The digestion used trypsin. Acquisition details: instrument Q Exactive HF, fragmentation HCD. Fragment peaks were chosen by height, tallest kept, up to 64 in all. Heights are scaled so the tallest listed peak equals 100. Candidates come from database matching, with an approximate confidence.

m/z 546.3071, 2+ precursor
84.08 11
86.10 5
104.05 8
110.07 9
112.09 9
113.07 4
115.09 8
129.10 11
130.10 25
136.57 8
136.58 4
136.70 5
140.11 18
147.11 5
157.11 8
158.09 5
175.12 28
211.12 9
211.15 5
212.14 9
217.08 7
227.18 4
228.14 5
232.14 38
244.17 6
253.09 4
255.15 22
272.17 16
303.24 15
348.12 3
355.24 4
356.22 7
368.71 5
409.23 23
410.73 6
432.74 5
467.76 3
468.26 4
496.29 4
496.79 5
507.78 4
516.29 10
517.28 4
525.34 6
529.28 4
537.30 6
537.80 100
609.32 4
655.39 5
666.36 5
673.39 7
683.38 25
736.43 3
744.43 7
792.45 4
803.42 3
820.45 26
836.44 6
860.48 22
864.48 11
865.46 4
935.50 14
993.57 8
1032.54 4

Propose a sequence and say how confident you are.
RVQVAEHPR (confidence 99%)

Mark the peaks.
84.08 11 ?
86.10 5 ?
104.05 8 ?
110.07 9 imm H
112.09 9 imm R-NH3
113.07 4 ?
115.09 8 ?
129.10 11 ?
130.10 25 ?
136.57 8 ?
136.58 4 ?
136.70 5 ?
140.11 18 ?
147.11 5 ?
157.11 8 y1-H2O
158.09 5 y1-NH3
175.12 28 y1
211.12 9 ?
211.15 5 ?
212.14 9 ?
217.08 7 ?
227.18 4 ?
228.14 5 ?
232.14 38 ?
244.17 6 ?
253.09 4 ?
255.15 22 y2-NH3
272.17 16 y2
303.24 15 ?
348.12 3 ?
355.24 4 ?
356.22 7 ?
368.71 5 ?
409.23 23 y3
410.73 6 b7(2+)
432.74 5 ?
467.76 3 ?
468.26 4 y8(2+)
496.29 4 ?
496.79 5 ?
507.78 4 ?
516.29 10 ?
517.28 4 ?
525.34 6 ?
529.28 4 ?
537.30 6 prec-H2O(2+)
537.80 100 prec-NH3(2+)
609.32 4 y5
655.39 5 a6
666.36 5 b6-NH3
673.39 7 ?
683.38 25 b6
736.43 3 ?
744.43 7 ?
792.45 4 a7
803.42 3 b7-NH3
820.45 26 b7
836.44 6 y7
860.48 22 ?
864.48 11 ?
865.46 4 ?
935.50 14 y8
993.57 8 ?
1032.54 4 ?

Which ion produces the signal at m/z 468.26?
The annotation at m/z 468.26 is y8(2+), which stands for the last 8 residues (VQVAEHPR), charge 2+.